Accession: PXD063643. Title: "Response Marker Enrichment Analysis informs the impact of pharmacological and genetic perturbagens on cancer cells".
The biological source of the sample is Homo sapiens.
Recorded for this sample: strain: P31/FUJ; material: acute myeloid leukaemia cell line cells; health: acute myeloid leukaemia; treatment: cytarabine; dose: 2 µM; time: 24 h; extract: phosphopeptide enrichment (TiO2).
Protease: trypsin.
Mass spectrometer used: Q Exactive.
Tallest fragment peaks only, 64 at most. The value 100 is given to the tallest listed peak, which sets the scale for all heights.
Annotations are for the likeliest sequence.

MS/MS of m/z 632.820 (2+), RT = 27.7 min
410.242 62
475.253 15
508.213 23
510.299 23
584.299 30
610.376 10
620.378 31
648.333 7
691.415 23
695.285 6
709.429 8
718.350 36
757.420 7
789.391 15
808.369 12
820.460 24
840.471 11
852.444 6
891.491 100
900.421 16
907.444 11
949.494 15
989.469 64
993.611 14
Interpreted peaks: y4 at 508.213, y6 at 718.350, y7 at 789.391, y9 at 989.469, b7 at 757.420, y4-H3PO4 at 410.242, y6-H3PO4 at 620.378, y7-H3PO4 at 691.415, y8-H3PO4 at 820.460, y8-H2O at 900.421, y9-H3PO4 at 891.491, y10-H3PO4++ at 510.299
Candidate: FKAEAPLPS[+79.9663]PK
Confidence: 99%
Calculated monoisotopic mass: 1263.6264 Da; Source protein: Neuroblast differentiation-associated protein AHNAK (AHNAK, Q09666); Residues: 5102-5112; Residues the ladder does not order: F1-K2, A3-E4, P6-L7, P8-K11